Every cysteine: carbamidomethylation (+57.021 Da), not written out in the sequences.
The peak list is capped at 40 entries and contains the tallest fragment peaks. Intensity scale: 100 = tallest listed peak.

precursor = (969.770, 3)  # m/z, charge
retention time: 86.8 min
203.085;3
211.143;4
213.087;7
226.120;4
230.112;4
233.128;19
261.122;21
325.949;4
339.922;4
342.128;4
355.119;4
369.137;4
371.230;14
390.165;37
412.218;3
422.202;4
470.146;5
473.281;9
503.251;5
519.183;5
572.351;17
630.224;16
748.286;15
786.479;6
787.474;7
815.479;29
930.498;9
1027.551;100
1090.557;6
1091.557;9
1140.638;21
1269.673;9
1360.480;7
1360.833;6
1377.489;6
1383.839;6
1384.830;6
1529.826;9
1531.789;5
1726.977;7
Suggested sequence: QENDFNPDECQPYELPDGSVVINAR via the M+1 peak
How sure: 0.90
Lower-ranked matches: none
Modifications: only the fixed ones; Monoisotopic mass: 2905.2825 Da; Bonds covered: 9 of 24; Protein match: Sialidase-1 (NEU1, Q99519); Protein positions: 256-280; Precursor neutral mass: 2906.288 Da (M+1 peak); Stretches of unproven order: Q1-N6, P7-Q11, P12-Y13, G18-V20, I22-R25
Assigned peaks: 211.143 (LP internal) | 213.087 (PD internal) | 226.120 (QP internal) | 230.112 (a2) | 233.128 (PY-28 internal) | 261.122 (PY internal) | 342.128 (PDE internal) | 355.119 (b3-17) | 390.165 (PYE internal) | 470.146 (b4-17) | 473.281 (y4) | 503.251 (PYEL internal) | 572.351 (y5) | 748.286 (b6) | 815.479 (y8) | 930.498 (y9) | 1027.551 (y10) | 1140.638 (y11) | 1269.673 (y12) | 1360.480 (b11-17) | 1377.489 (b11)

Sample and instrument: In terms of species, the sample is from Homo sapiens. The digesting enzyme was trypsin. These are HCD spectra.